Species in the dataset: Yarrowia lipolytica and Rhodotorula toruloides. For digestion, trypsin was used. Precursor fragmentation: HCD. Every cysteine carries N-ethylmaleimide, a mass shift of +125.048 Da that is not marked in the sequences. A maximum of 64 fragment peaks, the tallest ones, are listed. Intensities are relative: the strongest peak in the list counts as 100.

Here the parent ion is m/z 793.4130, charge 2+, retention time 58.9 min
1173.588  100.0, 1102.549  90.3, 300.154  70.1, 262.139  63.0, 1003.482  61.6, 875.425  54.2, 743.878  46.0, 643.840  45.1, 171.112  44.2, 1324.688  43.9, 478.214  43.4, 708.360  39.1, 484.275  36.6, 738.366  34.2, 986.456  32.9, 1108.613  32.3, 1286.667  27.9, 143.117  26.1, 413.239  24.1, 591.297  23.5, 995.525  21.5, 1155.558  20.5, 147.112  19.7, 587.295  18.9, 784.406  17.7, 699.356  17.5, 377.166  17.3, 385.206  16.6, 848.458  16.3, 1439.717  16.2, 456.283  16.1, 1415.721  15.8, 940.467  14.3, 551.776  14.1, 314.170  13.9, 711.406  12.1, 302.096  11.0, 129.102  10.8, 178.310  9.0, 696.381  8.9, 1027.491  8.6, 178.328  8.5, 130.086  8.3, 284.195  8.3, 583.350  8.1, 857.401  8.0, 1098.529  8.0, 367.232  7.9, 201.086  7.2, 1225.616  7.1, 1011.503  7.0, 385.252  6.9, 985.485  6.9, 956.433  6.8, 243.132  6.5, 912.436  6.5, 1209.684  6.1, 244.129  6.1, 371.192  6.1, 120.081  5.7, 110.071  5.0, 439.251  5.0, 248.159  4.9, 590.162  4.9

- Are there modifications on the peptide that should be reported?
  Negative.

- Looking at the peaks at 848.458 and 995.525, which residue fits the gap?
  The distance between the peaks is 147.067, which fits the residue mass of phenylalanine (F), 147.068.

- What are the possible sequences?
  #1 VAELAVQHFITDDK (confidence 99%)

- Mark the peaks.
  Imm-H	110.071
Imm-F	120.081
y1-H2O	129.102
y1-NH3	130.086
a2	143.117
y1	147.112
b2	171.112
internal AE	201.086
internal EL	243.132
y2-H2O	244.129
y2	262.139
internal LAV	284.195
b3	300.154
internal AEL	314.170
y3	377.166
internal AELA	385.206
b4	413.239
a5	456.283
y4	478.214
b5	484.275
y9++	551.776
b6	583.350
y10++	587.295
y5	591.297
y11++	643.840
y12-H2O++	699.356
y12++	708.360
b7	711.406
y6	738.366
y13++	743.878
parent-H2O++	784.406
b8	848.458
y7	875.425
y8-NH3	986.456
b9	995.525
y8	1003.482
y9	1102.549
b10	1108.613
y10	1173.588
y11	1286.667
b12	1324.688
y12	1415.721
b13	1439.717

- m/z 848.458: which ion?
  The annotation at m/z 848.458 is b8, which stands for the first 8 residues (VAELAVQH), charge 1+.

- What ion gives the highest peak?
  The ion y10 accounts for m/z 1173.588: the last 10 residues (AVQHFITDDK), charge 1+.

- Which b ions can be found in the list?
  b2, b3, b4, b5, b6, b7, b8, b9, b10, b12 and b13.

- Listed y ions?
  y1, y2, y3, y4, y5, y6, y7, y8, y9, y10, y11, y12 and y13.